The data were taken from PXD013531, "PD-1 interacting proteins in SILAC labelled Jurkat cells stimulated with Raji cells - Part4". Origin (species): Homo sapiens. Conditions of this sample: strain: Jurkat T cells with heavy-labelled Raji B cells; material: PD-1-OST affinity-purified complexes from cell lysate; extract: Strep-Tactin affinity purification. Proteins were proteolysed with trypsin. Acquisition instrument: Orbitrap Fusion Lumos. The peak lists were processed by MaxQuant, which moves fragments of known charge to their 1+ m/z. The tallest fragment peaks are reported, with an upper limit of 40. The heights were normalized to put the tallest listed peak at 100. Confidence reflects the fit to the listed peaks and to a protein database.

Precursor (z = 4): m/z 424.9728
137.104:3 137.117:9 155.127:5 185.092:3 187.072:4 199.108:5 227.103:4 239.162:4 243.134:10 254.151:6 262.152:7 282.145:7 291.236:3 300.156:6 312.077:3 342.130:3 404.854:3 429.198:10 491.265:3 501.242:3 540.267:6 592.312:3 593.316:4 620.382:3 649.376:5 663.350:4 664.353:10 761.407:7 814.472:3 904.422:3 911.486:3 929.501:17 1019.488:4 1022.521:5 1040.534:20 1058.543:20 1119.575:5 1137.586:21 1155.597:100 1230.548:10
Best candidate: EGLELPEDEEEK(+8)K(+8)K(+8)
Assignment confidence: very strong
Close rivals: none close
Mods: a heavy SILAC label on K12, a heavy SILAC label on K13 and a heavy SILAC label on K14 | Molecular formula: C53[13C]18H117N11[15N]6O29 | Precursor mass error: -0.5 ppm | Matched intensity: 71% | Bonds covered: 9 of 13 | Observed mass: 1695.862 Da
Peak annotations:
155.13: y1
291.24: y2
814.47: y6
929.50: y7
1058.54: y8
1155.60: y9
187.07: b2
300.16: b3
429.20: b4
137.12: y1-H2O
911.49: y7-H2O
1040.53: y8-H2O
1137.59: y9-H2O
282.15: b3-H2O
199.11: internal-PE-CO
227.10: internal-PE
243.13: internal-LE
342.13: internal-PED